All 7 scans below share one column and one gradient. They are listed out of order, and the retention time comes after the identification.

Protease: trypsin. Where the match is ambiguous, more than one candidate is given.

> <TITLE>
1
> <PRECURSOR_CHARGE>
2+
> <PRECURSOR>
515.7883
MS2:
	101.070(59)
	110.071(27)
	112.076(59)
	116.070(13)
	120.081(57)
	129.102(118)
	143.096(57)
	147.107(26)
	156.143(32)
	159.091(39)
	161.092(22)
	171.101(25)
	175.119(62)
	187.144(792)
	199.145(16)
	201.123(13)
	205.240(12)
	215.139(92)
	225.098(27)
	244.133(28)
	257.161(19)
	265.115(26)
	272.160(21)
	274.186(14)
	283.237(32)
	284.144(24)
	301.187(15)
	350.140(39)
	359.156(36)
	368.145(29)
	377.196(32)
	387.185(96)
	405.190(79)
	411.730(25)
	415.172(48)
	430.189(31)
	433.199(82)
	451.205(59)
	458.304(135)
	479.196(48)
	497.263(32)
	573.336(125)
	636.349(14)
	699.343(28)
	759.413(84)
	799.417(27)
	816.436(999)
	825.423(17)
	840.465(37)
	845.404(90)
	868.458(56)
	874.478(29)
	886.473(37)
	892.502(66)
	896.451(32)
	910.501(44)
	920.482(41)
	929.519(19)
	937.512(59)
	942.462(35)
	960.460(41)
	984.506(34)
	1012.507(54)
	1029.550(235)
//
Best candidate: TIGWDALVR
Probability correct: 99%
Assignments:
159.091,immonium W
175.119,y1
187.144,a2
215.139,b2
257.161,y2-NH3
272.160,b3
274.186,y2
458.304,y4
573.336,y5
759.413,y6
816.436,y7
929.519,y8
Retention time: 45.9 min

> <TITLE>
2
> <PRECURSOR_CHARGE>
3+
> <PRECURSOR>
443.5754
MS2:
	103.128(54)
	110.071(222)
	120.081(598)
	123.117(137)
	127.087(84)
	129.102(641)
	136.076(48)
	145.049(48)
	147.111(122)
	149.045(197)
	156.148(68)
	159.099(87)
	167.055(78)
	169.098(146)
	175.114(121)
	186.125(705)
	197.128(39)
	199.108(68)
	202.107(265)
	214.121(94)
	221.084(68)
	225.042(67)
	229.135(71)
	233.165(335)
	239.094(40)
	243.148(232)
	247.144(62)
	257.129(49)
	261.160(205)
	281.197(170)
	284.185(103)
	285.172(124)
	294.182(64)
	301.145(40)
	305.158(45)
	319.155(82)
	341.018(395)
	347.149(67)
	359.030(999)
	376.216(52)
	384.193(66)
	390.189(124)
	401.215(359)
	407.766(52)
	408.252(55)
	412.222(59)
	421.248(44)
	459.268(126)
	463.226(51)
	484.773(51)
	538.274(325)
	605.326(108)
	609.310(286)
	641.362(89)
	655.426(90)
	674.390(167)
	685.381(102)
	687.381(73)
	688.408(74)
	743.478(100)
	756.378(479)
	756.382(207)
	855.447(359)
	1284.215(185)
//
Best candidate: NVFIVFAHPER
Probability correct: 99%
Assignments:
110.071,immonium H
120.081,immonium F
186.125,a2
214.121,b2
305.158,y5++
384.193,y3-NH3
401.215,y3
484.773,y8++
538.274,y4
609.310,y5
756.378,y6
855.447,y7
Retention time: 40.2 min

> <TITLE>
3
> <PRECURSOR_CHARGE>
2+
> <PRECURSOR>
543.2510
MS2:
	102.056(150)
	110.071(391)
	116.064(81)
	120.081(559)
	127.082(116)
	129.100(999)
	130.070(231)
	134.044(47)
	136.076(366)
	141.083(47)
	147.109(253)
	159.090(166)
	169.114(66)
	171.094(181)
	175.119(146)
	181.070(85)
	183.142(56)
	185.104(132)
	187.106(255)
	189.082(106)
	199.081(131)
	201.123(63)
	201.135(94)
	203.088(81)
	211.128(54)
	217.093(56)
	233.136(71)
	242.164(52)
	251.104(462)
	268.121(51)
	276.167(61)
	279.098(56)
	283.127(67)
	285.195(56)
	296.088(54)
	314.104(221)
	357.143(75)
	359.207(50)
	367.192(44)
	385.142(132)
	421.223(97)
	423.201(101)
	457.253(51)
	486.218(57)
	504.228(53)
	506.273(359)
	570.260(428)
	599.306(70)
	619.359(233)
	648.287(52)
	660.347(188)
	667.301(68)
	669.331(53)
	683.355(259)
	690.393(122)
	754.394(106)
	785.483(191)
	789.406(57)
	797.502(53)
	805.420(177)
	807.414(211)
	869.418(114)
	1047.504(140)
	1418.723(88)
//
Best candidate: ESDALFM[Oxidation]TR
Probability correct: 99%
Assignments:
102.056,a1
120.081,immonium F
175.119,y1
276.167,y2
423.201,y3
506.273,y4-CH4SO
619.359,y5-CH4SO
683.355,y5
690.393,y6-CH4SO
754.394,y6
805.420,y7-CH4SO
869.418,y7
Retention time: 17.3 min

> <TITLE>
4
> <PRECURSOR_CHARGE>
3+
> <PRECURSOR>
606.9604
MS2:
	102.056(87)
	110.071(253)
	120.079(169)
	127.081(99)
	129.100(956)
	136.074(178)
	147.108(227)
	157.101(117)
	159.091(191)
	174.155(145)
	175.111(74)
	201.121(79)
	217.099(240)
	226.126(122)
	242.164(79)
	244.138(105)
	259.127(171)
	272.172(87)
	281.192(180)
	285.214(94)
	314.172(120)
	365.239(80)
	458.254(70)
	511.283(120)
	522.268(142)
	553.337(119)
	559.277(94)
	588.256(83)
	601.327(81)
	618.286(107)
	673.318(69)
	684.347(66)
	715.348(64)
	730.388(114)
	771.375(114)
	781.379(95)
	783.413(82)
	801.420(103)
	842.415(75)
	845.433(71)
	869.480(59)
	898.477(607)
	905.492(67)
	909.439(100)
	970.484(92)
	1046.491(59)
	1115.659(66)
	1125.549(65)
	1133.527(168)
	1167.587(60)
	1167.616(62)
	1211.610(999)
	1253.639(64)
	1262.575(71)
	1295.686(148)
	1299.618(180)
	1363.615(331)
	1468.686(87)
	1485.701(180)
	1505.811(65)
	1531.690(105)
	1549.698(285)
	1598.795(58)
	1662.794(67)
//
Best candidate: GVIWTESHQESSM[Oxidation]LAK
Probability correct: 99%
Assignments:
102.056,immonium E
110.071,immonium H
129.100,a2
159.091,immonium W
201.121,y2-NH3
781.379,y7
845.433,y8-CH4SO
909.439,y8
1046.491,y9
1133.527,y10
1262.575,y11
1299.618,y12-CH4SO
1363.615,y12
1485.701,y13-CH4SO
1531.690,y13-H2O
1549.698,y13
1598.795,y14-CH4SO
1662.794,y14
Retention time: 14.9 min

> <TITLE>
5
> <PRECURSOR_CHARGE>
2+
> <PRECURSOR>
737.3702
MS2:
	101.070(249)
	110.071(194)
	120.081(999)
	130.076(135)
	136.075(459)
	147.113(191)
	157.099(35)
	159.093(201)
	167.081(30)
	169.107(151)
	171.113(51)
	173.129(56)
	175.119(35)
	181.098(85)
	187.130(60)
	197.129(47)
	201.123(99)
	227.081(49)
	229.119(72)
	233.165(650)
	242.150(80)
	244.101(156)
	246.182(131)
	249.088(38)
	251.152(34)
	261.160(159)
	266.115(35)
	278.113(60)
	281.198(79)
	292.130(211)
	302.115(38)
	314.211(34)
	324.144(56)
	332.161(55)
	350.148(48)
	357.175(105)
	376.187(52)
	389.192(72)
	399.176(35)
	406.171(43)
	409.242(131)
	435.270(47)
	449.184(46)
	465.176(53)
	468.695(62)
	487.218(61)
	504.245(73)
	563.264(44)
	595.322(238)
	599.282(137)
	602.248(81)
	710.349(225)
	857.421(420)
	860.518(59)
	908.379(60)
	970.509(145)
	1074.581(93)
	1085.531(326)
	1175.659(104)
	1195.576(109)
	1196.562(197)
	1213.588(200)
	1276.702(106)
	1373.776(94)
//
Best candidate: FLQDIFDWYVK
Probability correct: 90%
Assignments:
101.070,immonium Q
120.081,immonium F
136.075,immonium Y
147.113,y1
159.093,immonium W
201.123,int. DI-CO
229.119,int. DI
233.165,a2
242.150,int. LQ
246.182,y2
261.160,b2
302.115,int. DW
350.148,int. WY
357.175,int. LQD
376.187,int. DIF
409.242,y3
449.184,int. FDW
465.176,int. DWY
487.218,b4-NH3
504.245,b4
595.322,y4
710.349,y5
857.421,y6
970.509,y7
1085.531,y8
1195.576,y9-H2O
1196.562,y9-NH3
1213.588,y9
Retention time: 80.0 min

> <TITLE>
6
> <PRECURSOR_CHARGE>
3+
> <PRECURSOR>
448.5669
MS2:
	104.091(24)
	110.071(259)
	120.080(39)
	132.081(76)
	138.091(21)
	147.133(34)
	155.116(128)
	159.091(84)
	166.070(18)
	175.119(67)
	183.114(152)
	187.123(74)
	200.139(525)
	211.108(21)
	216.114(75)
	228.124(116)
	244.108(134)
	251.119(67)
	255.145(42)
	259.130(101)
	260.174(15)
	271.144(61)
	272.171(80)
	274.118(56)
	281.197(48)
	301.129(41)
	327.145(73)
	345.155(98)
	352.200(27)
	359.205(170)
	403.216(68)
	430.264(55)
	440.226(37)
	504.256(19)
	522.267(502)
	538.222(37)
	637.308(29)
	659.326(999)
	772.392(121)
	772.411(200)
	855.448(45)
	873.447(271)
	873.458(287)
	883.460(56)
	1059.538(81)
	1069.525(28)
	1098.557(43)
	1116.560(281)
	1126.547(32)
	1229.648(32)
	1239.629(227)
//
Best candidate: NLGWTIHYSPR
Probability correct: 99%
Assignments:
110.071,immonium H
159.091,immonium W
175.119,y1
200.139,a2
211.108,b2-NH3
216.114,int. GW-CO
244.108,int. GW
255.145,y2-NH3
272.171,y2
301.129,int. HY
327.145,int. GWT-H2O
345.155,int. GWT
352.200,int. TIH
359.205,y3
504.256,y4-H2O
522.267,y4
659.326,y5
772.411,y6
855.448,y7-H2O
873.458,y7
1059.538,y8
1098.557,y9-H2O
1116.560,y9
1229.648,y10
Retention time: 29.0 min

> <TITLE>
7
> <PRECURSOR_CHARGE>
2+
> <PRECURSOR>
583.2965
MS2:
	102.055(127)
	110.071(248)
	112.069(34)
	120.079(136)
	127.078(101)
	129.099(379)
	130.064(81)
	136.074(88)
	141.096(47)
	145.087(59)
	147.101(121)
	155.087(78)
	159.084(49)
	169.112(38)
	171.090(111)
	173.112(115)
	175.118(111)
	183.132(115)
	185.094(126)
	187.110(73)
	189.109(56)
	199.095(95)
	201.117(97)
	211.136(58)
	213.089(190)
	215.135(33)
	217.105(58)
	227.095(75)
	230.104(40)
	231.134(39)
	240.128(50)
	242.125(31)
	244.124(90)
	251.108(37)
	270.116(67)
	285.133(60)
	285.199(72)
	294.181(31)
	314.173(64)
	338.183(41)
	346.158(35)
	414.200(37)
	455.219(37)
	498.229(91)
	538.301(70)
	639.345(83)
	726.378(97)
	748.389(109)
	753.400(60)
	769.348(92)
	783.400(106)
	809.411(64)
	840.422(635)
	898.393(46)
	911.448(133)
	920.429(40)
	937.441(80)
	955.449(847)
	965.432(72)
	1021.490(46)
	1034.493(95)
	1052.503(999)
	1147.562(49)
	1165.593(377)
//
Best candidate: IPDGGSTTVYR
Probability correct: 99%
Assignments:
136.074,immonium Y
175.118,y1
213.089,int. PD
338.183,y2
538.301,y4
639.345,y5
726.378,y6
783.400,y7
840.422,y8
937.441,y9-H2O
955.449,y9
1034.493,y10-H2O
1052.503,y10
1165.593,parent
Retention time: 7.7 min